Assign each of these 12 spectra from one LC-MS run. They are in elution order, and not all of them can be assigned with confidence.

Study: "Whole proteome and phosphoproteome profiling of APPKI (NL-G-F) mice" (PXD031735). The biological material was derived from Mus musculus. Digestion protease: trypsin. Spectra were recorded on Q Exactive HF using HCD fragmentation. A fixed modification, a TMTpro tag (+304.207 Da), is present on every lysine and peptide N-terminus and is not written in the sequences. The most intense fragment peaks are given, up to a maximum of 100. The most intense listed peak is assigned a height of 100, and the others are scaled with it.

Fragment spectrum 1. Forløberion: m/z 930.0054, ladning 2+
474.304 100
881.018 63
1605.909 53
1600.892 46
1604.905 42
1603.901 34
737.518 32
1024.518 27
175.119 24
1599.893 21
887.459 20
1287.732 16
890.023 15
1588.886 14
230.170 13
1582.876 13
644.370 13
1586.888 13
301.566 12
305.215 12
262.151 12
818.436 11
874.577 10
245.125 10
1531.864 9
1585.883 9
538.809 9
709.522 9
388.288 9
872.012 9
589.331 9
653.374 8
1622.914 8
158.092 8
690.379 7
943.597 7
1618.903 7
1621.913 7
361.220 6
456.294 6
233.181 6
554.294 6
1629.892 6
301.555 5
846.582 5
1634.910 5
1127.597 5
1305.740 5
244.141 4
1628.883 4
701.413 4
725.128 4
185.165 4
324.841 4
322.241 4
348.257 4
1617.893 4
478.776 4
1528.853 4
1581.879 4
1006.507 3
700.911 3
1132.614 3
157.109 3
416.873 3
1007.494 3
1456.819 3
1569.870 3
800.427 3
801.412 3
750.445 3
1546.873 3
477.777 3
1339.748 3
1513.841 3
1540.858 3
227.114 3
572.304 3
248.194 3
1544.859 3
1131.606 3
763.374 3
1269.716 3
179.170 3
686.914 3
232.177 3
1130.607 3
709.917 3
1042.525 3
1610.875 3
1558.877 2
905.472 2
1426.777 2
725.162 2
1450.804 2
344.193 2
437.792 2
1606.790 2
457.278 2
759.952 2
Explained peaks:
- y1-H2O, 157.109
- y1-NH3, 158.092
- y1, 175.119
- y2-H2O, 244.141
- y2-NH3, 245.125
- y2, 262.151
- whole tag, 305.215
- y3-NH3, 344.193
- y3, 361.220
- y4-H2O, 456.294
- y4-NH3, 457.278
- y4, 474.304
- y5-NH3, 572.304
- y5, 589.331
- b6-H3PO4 2+, 644.370
- y6, 690.379
- b7-H3PO4 2+, 700.911
- b7-H3PO4 2+ iso1, 701.413
- a1, 709.522
- b1, 737.518
- b8-H3PO4 2+, 750.445
- y7-H2O, 800.427
- y7-NH3, 801.412
- y7, 818.436
- a2, 846.582
- b2, 874.577
- precursor-H3PO4 2+, 881.018
- y8-H3PO4, 887.459
- b3-H3PO4, 943.597
- y9-H3PO4, 1024.518
- b6-H3PO4, 1287.732
Top candidate: KHS(+79.97)QTDLVSR
Reliability: almost certain, 99%
Source protein: Tumor protein p53-inducible protein 11 (Trp53i11, Q4QQM4)

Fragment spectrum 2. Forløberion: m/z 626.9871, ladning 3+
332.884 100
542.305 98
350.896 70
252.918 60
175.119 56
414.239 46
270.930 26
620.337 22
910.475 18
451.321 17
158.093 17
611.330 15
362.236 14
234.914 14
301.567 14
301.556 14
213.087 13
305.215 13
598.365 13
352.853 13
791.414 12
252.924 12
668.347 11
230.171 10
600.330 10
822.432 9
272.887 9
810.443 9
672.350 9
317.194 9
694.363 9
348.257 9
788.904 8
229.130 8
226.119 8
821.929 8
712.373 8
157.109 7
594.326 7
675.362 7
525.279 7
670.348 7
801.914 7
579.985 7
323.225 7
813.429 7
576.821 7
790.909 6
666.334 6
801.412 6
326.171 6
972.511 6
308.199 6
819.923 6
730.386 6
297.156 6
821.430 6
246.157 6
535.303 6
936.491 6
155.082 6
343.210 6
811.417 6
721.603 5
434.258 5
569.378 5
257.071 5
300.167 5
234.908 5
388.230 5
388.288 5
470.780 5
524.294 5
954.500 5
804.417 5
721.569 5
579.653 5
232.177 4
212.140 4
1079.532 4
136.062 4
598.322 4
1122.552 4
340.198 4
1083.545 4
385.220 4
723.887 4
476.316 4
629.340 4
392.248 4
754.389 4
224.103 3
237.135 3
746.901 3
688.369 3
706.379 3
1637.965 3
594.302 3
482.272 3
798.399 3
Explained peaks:
- y1-H2O, 157.109
- y1-NH3, 158.093
- y1, 175.119
- internal PGA, 226.119
- y2-NH3, 229.130
- y2, 246.157
- internal PGAA, 297.156
- y3-NH3, 300.167
- whole tag, 305.215
- b3 2+, 308.199
- y3, 317.194
- internal PDL, 326.171
- b1, 362.236
- y4, 388.230
- b5 2+, 414.239
- b6 2+, 470.780
- internal RPDL, 482.272
- y6-NH3, 525.279
- b7 2+, 535.303
- y6, 542.305
- b8-H3PO4 2+, 576.821
- precursor-H3PO4 3+, 594.326
- b3-NH3, 598.365
- y7-H2O, 611.330
- b9-H3PO4 2+, 620.337
- y7, 629.340
- y8-H3PO4, 712.373
- b5-NH3, 810.443
- y10-H3PO4, 954.500
Top candidate: GPRPDLET(+79.97)SPGAAAR
Reliability: more likely than not, 65%
Runners-up: GPRPDLETS(+79.97)PGAAAR, less likely, 35%
Too few site-determining ions to place the modification firmly.
Source protein: Capping protein, Arp2/3 and myosin-I linker protein 2 (Carmil2, Q3V3V9)

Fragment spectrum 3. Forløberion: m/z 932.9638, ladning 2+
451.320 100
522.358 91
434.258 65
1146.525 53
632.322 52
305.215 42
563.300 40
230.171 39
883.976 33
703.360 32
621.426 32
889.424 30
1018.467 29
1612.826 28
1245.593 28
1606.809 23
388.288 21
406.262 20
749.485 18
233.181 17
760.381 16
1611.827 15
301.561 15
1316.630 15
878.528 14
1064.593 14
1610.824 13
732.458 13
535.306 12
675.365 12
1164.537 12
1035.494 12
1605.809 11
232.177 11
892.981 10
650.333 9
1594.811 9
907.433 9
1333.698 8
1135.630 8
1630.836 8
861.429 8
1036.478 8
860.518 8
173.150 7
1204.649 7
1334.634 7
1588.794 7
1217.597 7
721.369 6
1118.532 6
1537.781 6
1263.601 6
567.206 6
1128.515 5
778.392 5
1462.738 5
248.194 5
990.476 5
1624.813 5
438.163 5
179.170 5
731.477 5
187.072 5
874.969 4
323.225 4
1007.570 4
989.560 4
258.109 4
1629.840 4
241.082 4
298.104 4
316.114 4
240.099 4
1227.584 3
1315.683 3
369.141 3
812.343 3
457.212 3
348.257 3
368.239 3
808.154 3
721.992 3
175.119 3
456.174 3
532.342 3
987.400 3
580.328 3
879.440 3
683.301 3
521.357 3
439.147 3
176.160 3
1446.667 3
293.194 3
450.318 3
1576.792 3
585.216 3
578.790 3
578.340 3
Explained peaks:
- internal GE, 187.072
- internal EQ-H2O, 240.099
- internal EQ, 258.109
- internal GEE-H2O, 298.104
- whole tag, 305.215
- internal GEE, 316.114
- a1, 406.262
- b1, 434.258
- y1, 451.320
- y2, 522.358
- a2, 535.306
- b2, 563.300
- y3, 621.426
- b3-H3PO4, 632.322
- b4-H3PO4, 703.360
- y4-H2O, 731.477
- y4-NH3, 732.458
- y4, 749.485
- b5-H3PO4, 760.381
- y5-H2O, 860.518
- y5, 878.528
- precursor-H3PO4 2+, 883.976
- b6-H3PO4, 889.424
- b6, 987.400
- y6-H2O, 989.560
- y6, 1007.570
- b7-H3PO4, 1018.467
- y7, 1064.593
- y8, 1135.630
- b8-H3PO4, 1146.525
- y9-H3PO4, 1204.649
- b9-H3PO4, 1245.593
- b10-H3PO4, 1316.630
- y10-H3PO4, 1333.698
Top candidate: EES(+79.97)AGEEQVAK
Reliability: almost certain, 99%
Source protein: Neurofilament light polypeptide (Nefl, P08551)

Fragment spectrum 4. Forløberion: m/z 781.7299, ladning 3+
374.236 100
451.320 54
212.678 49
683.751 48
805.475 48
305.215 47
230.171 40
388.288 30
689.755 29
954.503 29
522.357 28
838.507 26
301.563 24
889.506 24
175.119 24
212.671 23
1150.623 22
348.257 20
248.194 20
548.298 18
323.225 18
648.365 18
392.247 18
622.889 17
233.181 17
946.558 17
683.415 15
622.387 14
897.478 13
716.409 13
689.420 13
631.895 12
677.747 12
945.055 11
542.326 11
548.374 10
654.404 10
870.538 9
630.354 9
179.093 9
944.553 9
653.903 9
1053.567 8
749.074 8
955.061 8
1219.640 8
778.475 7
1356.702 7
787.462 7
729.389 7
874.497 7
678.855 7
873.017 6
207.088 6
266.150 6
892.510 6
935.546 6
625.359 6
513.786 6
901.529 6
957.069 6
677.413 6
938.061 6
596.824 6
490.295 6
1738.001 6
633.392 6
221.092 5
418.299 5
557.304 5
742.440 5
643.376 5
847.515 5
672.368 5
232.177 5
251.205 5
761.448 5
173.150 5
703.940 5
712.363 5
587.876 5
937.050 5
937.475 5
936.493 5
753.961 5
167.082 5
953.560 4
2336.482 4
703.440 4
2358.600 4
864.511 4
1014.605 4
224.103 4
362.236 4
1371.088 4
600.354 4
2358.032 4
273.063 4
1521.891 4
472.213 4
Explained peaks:
- y1, 175.119
- whole tag, 305.215
- b1, 362.236
- b2, 490.295
- b7 2+, 513.786
- b8-H3PO4 2+, 548.298
- y5-H2O, 557.304
- b9-H3PO4 2+, 596.824
- b4-H2O, 630.354
- b4, 648.365
- y6, 672.368
- y14-H3PO4 2+, 678.855
- y7-NH3, 712.363
- y7, 729.389
- precursor-H3PO4 3+, 749.074
- b5, 761.448
- b6, 889.506
- y9, 897.478
- y10-H2O, 936.493
- y10-NH3, 937.475
- y10, 954.503
- y11, 1053.567
- y12, 1150.623
- y13-H3PO4, 1219.640
- y14-H3PO4, 1356.702
Top candidate: GQGTLQHS(+79.97)PVGPAGPASIER
Reliability: almost certain, 99%
Source protein: BetaCstF-64 variant 3 (Cstf2, B3V097)

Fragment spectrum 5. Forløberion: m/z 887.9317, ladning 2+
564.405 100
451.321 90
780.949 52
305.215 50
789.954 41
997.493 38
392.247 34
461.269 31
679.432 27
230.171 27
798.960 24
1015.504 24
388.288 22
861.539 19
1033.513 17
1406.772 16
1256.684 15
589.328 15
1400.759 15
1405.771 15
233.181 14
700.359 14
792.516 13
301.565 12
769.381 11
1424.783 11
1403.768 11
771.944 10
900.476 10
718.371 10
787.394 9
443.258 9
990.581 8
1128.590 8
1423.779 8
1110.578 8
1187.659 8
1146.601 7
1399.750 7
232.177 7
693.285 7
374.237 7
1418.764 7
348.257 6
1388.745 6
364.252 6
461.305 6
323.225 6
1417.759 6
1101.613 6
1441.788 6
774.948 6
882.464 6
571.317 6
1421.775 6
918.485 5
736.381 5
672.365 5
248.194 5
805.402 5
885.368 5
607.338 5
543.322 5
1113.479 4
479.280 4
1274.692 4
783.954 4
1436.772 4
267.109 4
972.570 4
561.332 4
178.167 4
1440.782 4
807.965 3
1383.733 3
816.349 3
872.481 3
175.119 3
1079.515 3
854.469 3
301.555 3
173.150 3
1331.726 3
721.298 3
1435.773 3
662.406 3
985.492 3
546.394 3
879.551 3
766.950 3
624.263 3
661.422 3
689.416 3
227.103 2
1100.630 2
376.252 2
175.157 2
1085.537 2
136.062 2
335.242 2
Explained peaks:
- whole tag, 305.215
- a1, 364.252
- b1, 392.247
- y1, 451.321
- b2-H3PO4, 461.269
- y2-H2O, 546.394
- y2, 564.405
- b3-H3PO4, 589.328
- y3-H2O, 661.422
- y3-NH3, 662.406
- y3, 679.432
- b4-H3PO4, 718.371
- y4, 792.516
- b4, 816.349
- y5-H3PO4, 861.539
- b5-H3PO4, 885.368
- y6-H3PO4, 990.581
- b7-H3PO4, 1113.479
Top candidate: SS(+79.97)QES(+79.97)LDIK
Reliability: almost certain, 98%
Source protein: Ribosomal protein S6 kinase delta-1 (Rps6kc1, Q8BLK9)

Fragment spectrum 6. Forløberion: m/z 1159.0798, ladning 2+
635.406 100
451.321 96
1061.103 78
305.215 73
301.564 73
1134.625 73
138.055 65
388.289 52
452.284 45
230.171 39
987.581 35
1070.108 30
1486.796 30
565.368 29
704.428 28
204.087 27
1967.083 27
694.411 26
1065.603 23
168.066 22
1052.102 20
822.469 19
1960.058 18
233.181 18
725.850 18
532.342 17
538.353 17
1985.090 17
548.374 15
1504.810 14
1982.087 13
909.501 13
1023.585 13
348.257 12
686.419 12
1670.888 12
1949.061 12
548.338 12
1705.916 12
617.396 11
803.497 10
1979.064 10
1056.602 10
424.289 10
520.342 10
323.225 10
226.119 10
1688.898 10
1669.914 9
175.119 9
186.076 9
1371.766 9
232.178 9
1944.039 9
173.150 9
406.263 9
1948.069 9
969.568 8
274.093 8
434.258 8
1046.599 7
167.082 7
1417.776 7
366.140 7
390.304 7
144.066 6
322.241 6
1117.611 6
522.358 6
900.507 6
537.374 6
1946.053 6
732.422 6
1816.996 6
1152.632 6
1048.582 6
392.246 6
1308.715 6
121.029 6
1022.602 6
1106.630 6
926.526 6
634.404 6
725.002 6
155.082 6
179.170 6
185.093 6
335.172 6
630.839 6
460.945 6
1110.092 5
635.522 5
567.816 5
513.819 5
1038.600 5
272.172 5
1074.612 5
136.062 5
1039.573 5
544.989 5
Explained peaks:
- whole tag, 305.215
- a1, 424.289
- y1, 451.321
- b1, 452.284
- y2-H2O, 520.342
- a2, 537.374
- y2, 538.353
- b2, 565.368
- b7-H3PO4 2+, 567.816
- y3-H2O, 617.396
- y3, 635.406
- b3, 694.411
- y4-H3PO4, 704.428
- y5-H3PO4, 803.497
- b4, 822.469
- b5, 909.501
- y7-H3PO4, 987.581
- b6-NH3, 1048.582
- b6, 1065.603
- precursor-H3PO4 2+, 1110.092
- b7-H3PO4, 1134.625
- b10-H3PO4, 1417.776
Top candidate: FLEQSRS(+79.97)PSVS(+79.97)PSK
Reliability: almost certain, 98%
Source protein: Syndetin (Vps50, Q8CI71)

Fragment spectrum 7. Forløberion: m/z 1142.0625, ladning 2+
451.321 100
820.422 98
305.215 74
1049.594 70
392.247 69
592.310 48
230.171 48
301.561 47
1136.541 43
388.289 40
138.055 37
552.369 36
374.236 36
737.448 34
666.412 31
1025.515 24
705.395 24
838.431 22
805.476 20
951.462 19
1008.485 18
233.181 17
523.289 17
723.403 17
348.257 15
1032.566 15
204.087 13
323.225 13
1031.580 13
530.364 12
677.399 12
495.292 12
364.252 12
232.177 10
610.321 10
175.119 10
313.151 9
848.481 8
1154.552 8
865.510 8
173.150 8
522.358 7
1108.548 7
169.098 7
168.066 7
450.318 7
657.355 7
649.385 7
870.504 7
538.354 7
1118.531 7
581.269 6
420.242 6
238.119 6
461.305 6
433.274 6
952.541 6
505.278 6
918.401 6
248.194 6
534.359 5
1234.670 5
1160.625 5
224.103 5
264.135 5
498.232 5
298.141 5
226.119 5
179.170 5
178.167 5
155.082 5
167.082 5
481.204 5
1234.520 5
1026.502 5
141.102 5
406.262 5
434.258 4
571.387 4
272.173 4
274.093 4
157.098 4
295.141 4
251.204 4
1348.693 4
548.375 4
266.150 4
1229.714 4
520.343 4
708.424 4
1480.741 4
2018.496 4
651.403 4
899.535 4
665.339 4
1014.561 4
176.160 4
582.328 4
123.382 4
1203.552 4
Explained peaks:
- internal QP, 226.119
- internal QPS-H2O, 295.141
- whole tag, 305.215
- internal QPS, 313.151
- a1, 364.252
- b1, 392.247
- y1, 451.321
- a2, 495.292
- internal PSQAN, 498.232
- b2-H2O, 505.278
- b2, 523.289
- y2-H2O, 534.359
- y2, 552.369
- b3-H3PO4, 592.310
- y3-NH3, 649.385
- y3, 666.412
- b4-H3PO4, 705.395
- y4, 737.448
- b5-H3PO4, 820.422
- y5-NH3, 848.481
- y5, 865.510
- b5, 918.401
- b6-H3PO4, 951.462
- y6, 952.541
- b7-H3PO4, 1008.485
- y7-H2O, 1031.580
- y7-NH3, 1032.566
- y7, 1049.594
- b8-H3PO4, 1136.541
- y8-NH3, 1160.625
- b8, 1234.520
- y9, 1234.670
- y10-NH3, 1348.693
- y11, 1480.741
Top candidate: SMS(+79.97)LDMGQPSQANTK
Reliability: highly likely, 90%
Source protein: Neurofibromin (Nf1, Q04690)

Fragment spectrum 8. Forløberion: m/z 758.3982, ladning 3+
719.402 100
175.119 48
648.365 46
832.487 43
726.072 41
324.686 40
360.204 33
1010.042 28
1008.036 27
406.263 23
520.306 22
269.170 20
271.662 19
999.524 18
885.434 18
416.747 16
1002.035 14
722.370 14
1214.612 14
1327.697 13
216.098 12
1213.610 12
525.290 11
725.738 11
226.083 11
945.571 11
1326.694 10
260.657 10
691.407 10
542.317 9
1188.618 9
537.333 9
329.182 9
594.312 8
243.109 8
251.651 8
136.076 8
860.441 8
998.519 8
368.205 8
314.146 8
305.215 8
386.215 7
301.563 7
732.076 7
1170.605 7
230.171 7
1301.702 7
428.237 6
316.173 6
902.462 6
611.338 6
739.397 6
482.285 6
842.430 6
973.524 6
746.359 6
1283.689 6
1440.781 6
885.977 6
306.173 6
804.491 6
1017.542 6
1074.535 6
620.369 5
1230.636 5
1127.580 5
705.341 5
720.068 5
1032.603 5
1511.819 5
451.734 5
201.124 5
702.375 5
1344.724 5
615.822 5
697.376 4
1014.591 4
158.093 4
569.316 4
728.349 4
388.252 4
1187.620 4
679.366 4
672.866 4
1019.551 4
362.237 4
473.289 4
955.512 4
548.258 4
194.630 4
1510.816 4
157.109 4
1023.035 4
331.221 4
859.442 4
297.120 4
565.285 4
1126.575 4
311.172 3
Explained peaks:
- imm. Y, 136.076
- y1-H2O, 157.109
- y1-NH3, 158.093
- y1, 175.119
- y4 2+, 271.662
- whole tag, 305.215
- y5-H3PO4 2+, 306.173
- internal LSQ-H2O, 311.172
- internal NQA, 314.146
- internal LSQ, 329.182
- y2, 331.221
- internal PNR, 368.205
- b1, 406.263
- y3-NH3, 428.237
- y7-H3PO4 2+, 451.734
- b2, 520.306
- y4-NH3, 525.290
- y4, 542.317
- y8-H2O 2+, 548.258
- y5-H3PO4, 611.338
- y10-H3PO4 2+, 615.822
- a3, 620.369
- b3, 648.365
- a4, 691.407
- b4-NH3, 702.375
- b4, 719.402
- precursor-H3PO4 3+, 725.738
- y6-H3PO4, 739.397
- a5, 804.491
- b5, 832.487
- y7-H3PO4, 902.462
- b6, 945.571
- b7-H2O, 1014.591
- b7, 1032.603
- y10-H3PO4, 1230.636
Top candidate: TNQAILSQLYQS(+79.97)PNRR
Reliability: almost certain, 99%
Source protein: ELAV-like protein 2 (Elavl2, Q60899)

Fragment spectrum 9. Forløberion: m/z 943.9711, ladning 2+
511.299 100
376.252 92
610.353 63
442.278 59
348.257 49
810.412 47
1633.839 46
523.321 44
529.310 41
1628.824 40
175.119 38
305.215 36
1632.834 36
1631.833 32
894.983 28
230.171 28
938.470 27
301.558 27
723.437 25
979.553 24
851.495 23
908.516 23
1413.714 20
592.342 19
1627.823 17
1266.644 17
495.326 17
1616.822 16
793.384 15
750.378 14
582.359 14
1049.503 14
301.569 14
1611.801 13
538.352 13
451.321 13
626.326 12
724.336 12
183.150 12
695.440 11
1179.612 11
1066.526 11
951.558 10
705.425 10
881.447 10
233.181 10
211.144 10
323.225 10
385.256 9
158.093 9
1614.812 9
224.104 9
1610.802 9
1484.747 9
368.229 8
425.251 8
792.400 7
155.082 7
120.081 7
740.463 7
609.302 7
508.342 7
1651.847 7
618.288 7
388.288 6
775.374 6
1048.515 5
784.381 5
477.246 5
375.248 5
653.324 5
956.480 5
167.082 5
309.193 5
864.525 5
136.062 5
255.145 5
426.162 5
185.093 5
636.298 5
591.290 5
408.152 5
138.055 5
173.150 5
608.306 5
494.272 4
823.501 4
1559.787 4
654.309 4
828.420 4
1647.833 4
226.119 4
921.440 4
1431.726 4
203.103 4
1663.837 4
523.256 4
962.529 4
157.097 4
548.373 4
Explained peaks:
- imm. F, 120.081
- internal GP, 155.082
- internal PS-CO, 157.097
- y1-NH3, 158.093
- internal PS-H2O, 167.082
- y1, 175.119
- internal PL-CO, 183.150
- internal PS, 185.093
- internal PL, 211.144
- internal GAP, 226.119
- whole tag, 305.215
- a1, 348.257
- y3-NH3, 368.229
- b1, 376.252
- y3, 385.256
- y4-NH3, 425.251
- y4, 442.278
- a2, 495.326
- y5-H3PO4, 511.299
- b2, 523.321
- a3, 582.359
- b3-H2O, 592.342
- b3, 610.353
- y6-H3PO4, 626.326
- a4, 695.440
- b4-H2O, 705.425
- b4, 723.437
- y8-H3PO4, 810.412
- a5, 823.501
- b5, 851.495
- y9-H3PO4, 881.447
- precursor-H3PO4 2+, 894.983
- b6, 908.516
- y10-H3PO4, 938.470
- a7, 951.558
- b7-NH3, 962.529
- b7, 979.553
- y11-H3PO4, 1066.526
- y12-H3PO4, 1179.612
- y13-H3PO4, 1266.644
- y14-H3PO4, 1413.714
Top candidate: AFSIQGAPSDS(+79.97)GPLR
Reliability: about even, 50%
Runners-up: AFSIQGAPS(+79.97)DSGPLR, about even, 45%
Too few site-determining ions to place the modification firmly.

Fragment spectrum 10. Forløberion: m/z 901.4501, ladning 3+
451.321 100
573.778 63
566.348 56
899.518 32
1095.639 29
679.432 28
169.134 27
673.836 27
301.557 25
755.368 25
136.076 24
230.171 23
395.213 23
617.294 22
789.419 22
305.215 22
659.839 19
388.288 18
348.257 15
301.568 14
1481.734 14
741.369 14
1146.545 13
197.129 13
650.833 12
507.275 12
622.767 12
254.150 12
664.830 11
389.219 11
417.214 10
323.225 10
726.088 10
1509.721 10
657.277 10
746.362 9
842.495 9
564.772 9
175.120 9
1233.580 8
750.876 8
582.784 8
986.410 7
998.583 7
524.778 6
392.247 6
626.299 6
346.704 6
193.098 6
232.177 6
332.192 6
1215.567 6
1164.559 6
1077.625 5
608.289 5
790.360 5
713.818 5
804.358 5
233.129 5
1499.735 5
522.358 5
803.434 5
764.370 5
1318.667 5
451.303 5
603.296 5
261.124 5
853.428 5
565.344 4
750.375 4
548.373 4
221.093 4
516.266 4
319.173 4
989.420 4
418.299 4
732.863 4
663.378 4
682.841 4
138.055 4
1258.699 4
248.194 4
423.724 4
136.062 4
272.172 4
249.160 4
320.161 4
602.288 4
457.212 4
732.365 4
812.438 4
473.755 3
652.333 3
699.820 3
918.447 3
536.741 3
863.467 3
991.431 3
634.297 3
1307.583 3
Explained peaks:
- imm. Y, 136.076
- internal PV-CO, 169.134
- internal GY-CO, 193.098
- internal PV, 197.129
- internal GY, 221.093
- internal YP-CO, 233.129
- internal PVG, 254.150
- internal YP, 261.124
- whole tag, 305.215
- internal VGY, 320.161
- b3 2+, 332.192
- b1, 392.247
- b5-H3PO4 2+, 395.213
- internal YPVG, 417.214
- b6-H3PO4 2+, 423.724
- y1, 451.321
- b2, 507.275
- b8-H3PO4 2+, 516.266
- b7 2+, 536.741
- y2, 566.348
- b9-H3PO4 2+, 573.778
- b10-H3PO4 2+, 617.294
- b9 2+, 622.767
- b10-H2O 2+, 657.277
- b3, 663.378
- b11-H3PO4 2+, 673.836
- y3, 679.432
- b11-H2O 2+, 713.818
- b12-H3PO4 2+, 755.368
- b5-H3PO4, 789.419
- b12 2+, 804.358
- y4, 842.495
- b14-H3PO4 2+, 853.428
- y5, 899.518
- y6, 998.583
- y7-H2O, 1077.625
- y7, 1095.639
- b9-H3PO4, 1146.545
- b10-H3PO4, 1233.580
- y8, 1258.699
- b12-H3PO4, 1509.721
Top candidate: SDRGS(+79.97)GQGDSLYPVGYLDK
Reliability: almost certain, 99%
Source protein: ER membrane protein complex subunit 4 (Emc4, Q9CZX9)

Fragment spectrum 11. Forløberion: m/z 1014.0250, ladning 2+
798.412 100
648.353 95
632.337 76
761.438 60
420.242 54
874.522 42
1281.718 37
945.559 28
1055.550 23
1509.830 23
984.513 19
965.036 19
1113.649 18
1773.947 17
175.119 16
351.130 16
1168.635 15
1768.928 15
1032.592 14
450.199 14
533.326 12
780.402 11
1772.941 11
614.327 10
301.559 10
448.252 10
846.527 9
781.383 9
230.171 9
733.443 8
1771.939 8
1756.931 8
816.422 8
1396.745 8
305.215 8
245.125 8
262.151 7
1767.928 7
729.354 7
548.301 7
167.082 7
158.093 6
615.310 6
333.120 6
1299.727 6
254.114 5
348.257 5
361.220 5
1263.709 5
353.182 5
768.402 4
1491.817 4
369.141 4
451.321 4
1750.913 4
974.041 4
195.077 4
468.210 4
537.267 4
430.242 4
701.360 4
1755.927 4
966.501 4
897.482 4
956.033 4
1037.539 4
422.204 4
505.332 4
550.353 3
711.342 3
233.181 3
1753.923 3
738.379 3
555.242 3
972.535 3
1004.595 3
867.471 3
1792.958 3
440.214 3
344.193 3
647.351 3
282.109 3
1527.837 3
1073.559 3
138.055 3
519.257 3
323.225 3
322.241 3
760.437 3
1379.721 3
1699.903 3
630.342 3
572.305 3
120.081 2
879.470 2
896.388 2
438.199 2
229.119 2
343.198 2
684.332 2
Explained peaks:
- y1-NH3, 158.093
- y1, 175.119
- internal LD, 229.119
- y2-NH3, 245.125
- y2, 262.151
- whole tag, 305.215
- y3-NH3, 344.193
- y3, 361.220
- b1, 420.242
- y4-H2O, 430.242
- y4, 448.252
- a2, 505.332
- b2, 533.326
- y6-H2O, 614.327
- y6-NH3, 615.310
- b3-H2O, 630.342
- y6, 632.337
- b3, 648.353
- y7-H3PO4, 701.360
- a4, 733.443
- b4, 761.438
- y8-H3PO4, 798.412
- a5, 846.527
- b5, 874.522
- y8, 896.388
- y9-H3PO4, 897.482
- b6, 945.559
- precursor-H3PO4 2+, 965.036
- y10-H3PO4, 984.513
- a7, 1004.595
- b7, 1032.592
- y11-H3PO4, 1055.550
- b8-H2O, 1113.649
- y12-H3PO4, 1168.635
- y13-H3PO4, 1281.718
- y14-H3PO4, 1396.745
- y15-H3PO4, 1509.830
Top candidate: DLDLLASVPS(+79.97)PSSVSR
Reliability: almost certain, 99%
Source protein: Stromal membrane-associated protein 2 (Smap2, Q7TN29)

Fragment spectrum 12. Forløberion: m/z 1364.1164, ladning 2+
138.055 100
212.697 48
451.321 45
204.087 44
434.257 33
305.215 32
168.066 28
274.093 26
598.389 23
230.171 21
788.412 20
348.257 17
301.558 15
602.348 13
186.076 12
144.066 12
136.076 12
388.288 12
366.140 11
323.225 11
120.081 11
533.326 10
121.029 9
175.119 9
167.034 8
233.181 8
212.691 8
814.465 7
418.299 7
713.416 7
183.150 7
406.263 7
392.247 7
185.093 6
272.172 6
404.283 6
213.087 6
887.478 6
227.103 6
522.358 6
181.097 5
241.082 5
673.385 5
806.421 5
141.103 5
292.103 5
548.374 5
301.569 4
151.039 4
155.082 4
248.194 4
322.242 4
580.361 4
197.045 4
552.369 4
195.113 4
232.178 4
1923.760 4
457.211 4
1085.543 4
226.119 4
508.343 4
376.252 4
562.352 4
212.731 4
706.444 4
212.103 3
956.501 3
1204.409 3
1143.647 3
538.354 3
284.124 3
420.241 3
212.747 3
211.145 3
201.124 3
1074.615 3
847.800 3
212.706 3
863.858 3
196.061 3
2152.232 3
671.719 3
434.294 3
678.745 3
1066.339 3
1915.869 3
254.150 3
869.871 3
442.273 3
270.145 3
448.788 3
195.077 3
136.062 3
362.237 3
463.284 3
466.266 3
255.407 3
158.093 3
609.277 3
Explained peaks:
- imm. F, 120.081
- whole tag, 305.215
- a1, 406.263
- b1, 434.257
- y1-NH3, 434.294
- y1, 451.321
- b2, 533.326
- y2, 598.389
- b3-H3PO4, 602.348
- b4-H3PO4, 673.385
- y3, 713.416
- y4, 814.465
- b6-H3PO4, 887.478
- y6, 1074.615
Top candidate: EVS(+79.97)ADVS(+79.97)EEENFLTDFK
Reliability: about even, 45%
Runners-up: EVS(+79.97)ADVSEEENFLT(+79.97)DFK, less likely, 35%; EVSADVS(+79.97)EEENFLT(+79.97)DFK, less likely, 15%
Too few site-determining ions to place the modification firmly.
Source protein: Receptor-type tyrosine-protein phosphatase zeta (Ptprz1, B9EKR1)